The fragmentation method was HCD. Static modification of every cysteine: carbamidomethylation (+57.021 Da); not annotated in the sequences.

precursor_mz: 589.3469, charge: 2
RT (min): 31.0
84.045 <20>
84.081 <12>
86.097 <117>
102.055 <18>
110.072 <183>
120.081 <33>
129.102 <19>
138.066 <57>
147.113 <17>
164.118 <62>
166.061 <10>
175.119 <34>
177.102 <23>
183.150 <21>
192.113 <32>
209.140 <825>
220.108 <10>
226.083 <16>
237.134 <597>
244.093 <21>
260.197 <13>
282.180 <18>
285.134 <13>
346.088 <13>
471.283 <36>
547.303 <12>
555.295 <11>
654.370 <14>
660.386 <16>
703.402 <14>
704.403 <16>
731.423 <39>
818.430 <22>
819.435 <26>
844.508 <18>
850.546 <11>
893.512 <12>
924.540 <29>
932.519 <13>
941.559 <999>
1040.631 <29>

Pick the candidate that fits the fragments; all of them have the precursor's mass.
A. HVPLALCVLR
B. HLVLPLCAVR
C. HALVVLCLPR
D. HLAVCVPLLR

A

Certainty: 99%
Matched peaks:
* 175.12 = y1
* 547.30 = y4
* 660.39 = y5
* 731.42 = y6
* 844.51 = y7
* 941.56 = y8
* 471.28 = y8^2
* 1040.63 = y9
* 237.13 = b2
* 924.54 = y8-NH3
* 209.14 = a2
* 282.18 = internal PLA
* 555.30 = internal PLALC
* 86.10 = Imm-L/I
* 110.07 = Imm-H